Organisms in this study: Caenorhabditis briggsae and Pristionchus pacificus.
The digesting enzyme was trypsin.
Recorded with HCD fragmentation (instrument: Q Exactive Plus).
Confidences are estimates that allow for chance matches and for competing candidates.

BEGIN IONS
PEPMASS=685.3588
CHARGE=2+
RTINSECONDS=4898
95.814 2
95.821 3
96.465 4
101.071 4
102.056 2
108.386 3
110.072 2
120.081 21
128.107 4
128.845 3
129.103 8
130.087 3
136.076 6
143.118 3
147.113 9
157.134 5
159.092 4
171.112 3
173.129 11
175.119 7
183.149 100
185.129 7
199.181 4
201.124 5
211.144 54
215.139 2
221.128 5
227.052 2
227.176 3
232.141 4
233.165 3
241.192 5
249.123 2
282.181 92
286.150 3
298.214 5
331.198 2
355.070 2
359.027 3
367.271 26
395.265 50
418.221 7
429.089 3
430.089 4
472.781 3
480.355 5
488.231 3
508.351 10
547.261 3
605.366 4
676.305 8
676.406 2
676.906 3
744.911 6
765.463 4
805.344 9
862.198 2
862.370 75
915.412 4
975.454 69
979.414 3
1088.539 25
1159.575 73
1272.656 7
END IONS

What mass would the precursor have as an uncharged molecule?
1368.703 Da [(m/z − 1.00728) × 2].

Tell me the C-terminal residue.
That is arginine (R).

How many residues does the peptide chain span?
12 residues in total.

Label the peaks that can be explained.
imm(E) (102.06); IG-CO internal (143.12); IA-CO internal (157.13); imm(W) (159.09); IG internal (171.11); y1 (175.12); a2 (183.15); IA internal (185.13); II-CO internal (199.18); b2 (211.14); II internal (227.18); y2 (232.14); b3 (282.18); IAI internal (298.21); a4 (367.27); b4 (395.27); y3 (418.22); a5 (480.36); y8²⁺ (488.23); b5 (508.35); y4 (547.26); y5 (676.31); b7-H2O (676.41); y6 (805.34); y7 (862.37); y8 (975.45); y9 (1088.54); y10 (1159.58); y11 (1272.66)

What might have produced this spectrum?
PIAIIGEEEWGR - 99%

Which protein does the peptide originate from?
Pat-2 (WBGene00109467, A0A2A6BBB1, Pristionchus pacificus), residues 354 to 365.

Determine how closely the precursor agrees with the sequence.
Compared with the calculated m/z (685.3592), the error amounts to -0.5 ppm.